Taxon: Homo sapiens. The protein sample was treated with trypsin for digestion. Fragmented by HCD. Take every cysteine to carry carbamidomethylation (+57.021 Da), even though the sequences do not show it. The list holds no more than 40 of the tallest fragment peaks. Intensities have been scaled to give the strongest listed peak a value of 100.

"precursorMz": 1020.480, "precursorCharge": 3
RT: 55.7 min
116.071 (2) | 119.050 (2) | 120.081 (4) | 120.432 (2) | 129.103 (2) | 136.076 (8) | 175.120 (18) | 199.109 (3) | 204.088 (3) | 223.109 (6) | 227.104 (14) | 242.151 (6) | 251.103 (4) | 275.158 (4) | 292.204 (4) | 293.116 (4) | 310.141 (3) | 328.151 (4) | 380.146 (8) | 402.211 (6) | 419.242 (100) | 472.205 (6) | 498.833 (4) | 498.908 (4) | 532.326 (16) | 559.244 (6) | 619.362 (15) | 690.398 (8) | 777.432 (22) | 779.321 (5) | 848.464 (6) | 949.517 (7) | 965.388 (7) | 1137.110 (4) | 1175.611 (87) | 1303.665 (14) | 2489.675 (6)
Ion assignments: 175.12 -> y1, 419.24 -> y3, 532.33 -> y4, 619.36 -> y5, 690.40 -> y6, 777.43 -> y7, 848.46 -> y8, 949.52 -> y9, 1175.61 -> y11, 1303.67 -> y12, 472.21 -> b5, 559.24 -> b6, 779.32 -> b8, 965.39 -> b10, 402.21 -> y3-NH3, 199.11 -> internal PE-CO, 223.11 -> internal SY-CO, 227.10 -> internal PE, 242.15 -> internal LQ, 251.10 -> internal SY, 293.12 -> internal YE, 310.14 -> internal PET-H2O, 328.15 -> internal PET, 380.15 -> internal SYE, 120.08 -> imm. F, 136.08 -> imm. Y
Putative peptide: AVDADSGYN(+0.98)AWLSYELQPETASASIPFR
Confidence: very strong, 98%
Modifications: deamidation on N9
Elemental formula: C137H199N33O47
Explained intensity: 91%
Bond coverage: 14 of 27
Source protein: Protocadherin alpha-9 (PCDHA9, Q9Y5H5)
Protein's organism: Homo sapiens
Precursor neutral mass: 3058.418 Da
Residues the ladder does not order: A1-D5, G7-Y8, N9-A10, W11-L16, P18-E19, P26-F27